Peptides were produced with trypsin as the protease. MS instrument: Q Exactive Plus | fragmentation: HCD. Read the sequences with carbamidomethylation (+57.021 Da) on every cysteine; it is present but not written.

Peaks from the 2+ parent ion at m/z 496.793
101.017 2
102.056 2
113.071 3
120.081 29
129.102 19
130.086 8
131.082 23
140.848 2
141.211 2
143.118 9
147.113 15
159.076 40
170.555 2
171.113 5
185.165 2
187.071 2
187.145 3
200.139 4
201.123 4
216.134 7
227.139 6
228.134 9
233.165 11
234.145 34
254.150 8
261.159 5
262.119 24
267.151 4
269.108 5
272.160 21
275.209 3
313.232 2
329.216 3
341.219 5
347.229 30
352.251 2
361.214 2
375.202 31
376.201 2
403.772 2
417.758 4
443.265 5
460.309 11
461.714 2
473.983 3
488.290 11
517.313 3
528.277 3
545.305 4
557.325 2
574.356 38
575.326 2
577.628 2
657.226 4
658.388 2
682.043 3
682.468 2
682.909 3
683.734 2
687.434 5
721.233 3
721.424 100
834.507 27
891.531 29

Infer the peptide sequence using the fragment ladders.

The precursor ion at m/z 496.793 carries charge 2+, so its neutral mass is 991.571 Da.

In the y series, reading runs from the C-terminus and begins at water plus a proton (19.018):
y1 147.113: +128.095 = K
y2 234.145: +87.032 = S
y3 347.229: +113.084 = L/I
y4 460.309: +113.080 = L/I
y5 574.356: +114.047 = N
y6 721.424: +147.068 = F
y7 834.507: +113.083 = L/I
y8 891.531: +57.024 = G
From the final y ion to the whole peptide (MH+): 101.05 = T

The b ladder begins at 1.007 (a proton) and is read from the N-terminus:
b2 159.076: +158.069 = maybe A + S, or G + T; order not shown
b3 272.160: +113.084 = L/I

matched_peptide = TGLFNILSK; calculated_mass = 991.570 Da. The ladders do not distinguish L from I.

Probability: 99%
Fragment annotation: {"imm(F)": 120.081, "y1-H2O": 129.102, "y1-NH3": 130.086, "a2": 131.082, "GL-CO internal": 143.118, "y1": 147.113, "b2": 159.076, "GL internal": 171.113, "NI-CO internal": 200.139, "LS internal": 201.123, "y2-H2O": 216.134, "NI internal": 228.134, "LF-CO internal": 233.165, "y2": 234.145, "b3-H2O": 254.150, "LF internal": 261.159, "FN internal": 262.119, "b3": 272.160, "y3-H2O": 329.216, "NIL internal": 341.219, "y3": 347.229, "y6^2+": 361.214, "LFN internal": 375.202, "y7^2+": 417.758, "y4": 460.309, "LFNI internal": 488.290, "y5-NH3": 557.325, "y5": 574.356, "y6": 721.424, "y7": 834.507, "y8": 891.531}